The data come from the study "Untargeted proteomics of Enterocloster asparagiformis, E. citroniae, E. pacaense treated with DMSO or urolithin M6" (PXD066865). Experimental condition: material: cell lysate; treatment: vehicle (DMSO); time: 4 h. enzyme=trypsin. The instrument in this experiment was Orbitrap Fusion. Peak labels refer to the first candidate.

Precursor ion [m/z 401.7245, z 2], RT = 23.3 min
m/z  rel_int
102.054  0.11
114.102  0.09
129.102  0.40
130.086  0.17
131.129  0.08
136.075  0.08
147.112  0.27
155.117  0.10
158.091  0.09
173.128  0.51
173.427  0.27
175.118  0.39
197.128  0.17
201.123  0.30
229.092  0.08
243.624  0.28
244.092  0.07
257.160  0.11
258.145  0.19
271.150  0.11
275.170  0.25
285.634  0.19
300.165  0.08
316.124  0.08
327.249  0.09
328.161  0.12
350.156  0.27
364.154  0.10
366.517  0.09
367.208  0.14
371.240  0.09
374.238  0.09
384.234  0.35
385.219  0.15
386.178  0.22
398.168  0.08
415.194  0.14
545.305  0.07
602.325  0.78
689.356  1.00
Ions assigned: y1-H2O (129.10), y1-NH3 (130.09), y1 (147.11), a2 (173.13), b2 (201.12), internal GGN (229.09), y2-H2O (257.16), b3 (258.15), y2 (275.17), internal SGGN (316.12), internal GGNV (328.16), y3 (374.24), y5 (545.31), y6 (602.33), y7 (689.36)
Leading candidate: LSGGNVQK
Estimated probability: 99%
Modified residues: none; Theoretical neutral mass: 801.4345 Da; Bond coverage: 6 of 7